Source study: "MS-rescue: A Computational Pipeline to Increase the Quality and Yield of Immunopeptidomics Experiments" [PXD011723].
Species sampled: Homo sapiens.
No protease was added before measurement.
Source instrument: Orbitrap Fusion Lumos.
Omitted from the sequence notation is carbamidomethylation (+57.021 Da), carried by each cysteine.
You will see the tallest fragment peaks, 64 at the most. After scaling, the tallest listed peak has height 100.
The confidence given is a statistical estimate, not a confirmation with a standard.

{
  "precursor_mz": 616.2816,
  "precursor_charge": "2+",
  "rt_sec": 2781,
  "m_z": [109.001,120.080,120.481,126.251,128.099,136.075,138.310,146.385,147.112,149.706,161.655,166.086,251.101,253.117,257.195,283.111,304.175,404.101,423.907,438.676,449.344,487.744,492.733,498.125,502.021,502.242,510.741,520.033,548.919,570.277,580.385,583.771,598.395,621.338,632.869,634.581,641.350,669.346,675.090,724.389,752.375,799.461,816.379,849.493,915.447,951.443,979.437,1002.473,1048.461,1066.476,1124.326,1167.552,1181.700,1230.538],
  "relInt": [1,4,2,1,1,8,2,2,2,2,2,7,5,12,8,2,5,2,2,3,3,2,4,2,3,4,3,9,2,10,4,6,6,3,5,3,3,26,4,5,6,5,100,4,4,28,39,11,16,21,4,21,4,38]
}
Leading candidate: FRHEVM[Oxidation]YSF
Certainty: 99%
Modified residues: oxidation on M6; Chemical formula: C57H78N14O15S; Monoisotopic mass: 1230.5492 Da; Cleavages seen: 6 of 8; Taxon: Homo sapiens; Neutral mass: 1230.549 Da
Explained peaks: 120.080 (Imm-F) | 136.075 (Imm-Y) | 166.086 (y(1)) | 251.101 (int YS) | 253.117 (y(2)) | 304.175 (b(2)) | 570.277 (b(4)) | 641.350 (a(5)) | 669.346 (b(5)) | 816.379 (b(6)) | 915.447 (b(7)-CH4SO) | 951.443 (a(7)) | 979.437 (b(7)) | 1002.473 (b(8)-CH4SO) | 1048.461 (b(8)-H2O) | 1066.476 (b(8))